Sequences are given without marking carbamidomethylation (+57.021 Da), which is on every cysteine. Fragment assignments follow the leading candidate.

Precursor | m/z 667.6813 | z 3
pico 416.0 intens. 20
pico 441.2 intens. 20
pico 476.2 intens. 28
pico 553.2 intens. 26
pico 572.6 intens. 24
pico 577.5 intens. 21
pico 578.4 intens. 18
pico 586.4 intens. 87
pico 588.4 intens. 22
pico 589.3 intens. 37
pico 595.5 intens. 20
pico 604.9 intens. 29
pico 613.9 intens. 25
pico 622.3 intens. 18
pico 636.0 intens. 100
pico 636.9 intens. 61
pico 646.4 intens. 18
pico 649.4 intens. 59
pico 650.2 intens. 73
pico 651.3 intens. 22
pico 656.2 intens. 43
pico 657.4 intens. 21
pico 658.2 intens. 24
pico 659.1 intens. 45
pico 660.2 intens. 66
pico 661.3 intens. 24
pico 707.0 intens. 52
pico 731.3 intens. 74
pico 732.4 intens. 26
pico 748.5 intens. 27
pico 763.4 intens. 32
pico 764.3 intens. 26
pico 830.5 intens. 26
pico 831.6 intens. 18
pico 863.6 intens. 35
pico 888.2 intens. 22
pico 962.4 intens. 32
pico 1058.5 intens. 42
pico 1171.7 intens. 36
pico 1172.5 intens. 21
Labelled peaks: 476.2 (y4), 589.3 (y5 +I), 660.2 (y6 +A), 731.3 (y7 +A), 830.5 (y8 +V), 888.2 (y16(2+)), 1058.5 (b9), 586.4 (b10(2+) +I), 636.0 (b11(2+) +V), 707.0 (b13(2+) +AA), 763.4 (b14(2+) +I), 863.6 (b16(2+) +EA), 577.5 (b10-H2O(2+)), 661.3 (y6 iso1), 732.4 (y7 iso1)
Proposed peptides: {"LLEESEVEEIVAAIEAEK": "very strong, 99%"}
Theoretical neutral mass: 2000.0201 Da; Precursor error: +1.0 ppm; Observed mass: 2000.022 Da; Order taken from the database: E3-E9, E15-A16, E17-K18

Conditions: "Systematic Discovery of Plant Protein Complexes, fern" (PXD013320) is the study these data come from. Sample species: Ceratopteris richardii. Conditions of this sample: run type: fraction series; material: frond extract; extract: native extract, size exclusion chromatography. The proteins were cleaved with trypsin. Acquisition instrument: Orbitrap Fusion. Fragment masses are of low resolution, good to about 0.5 m/z.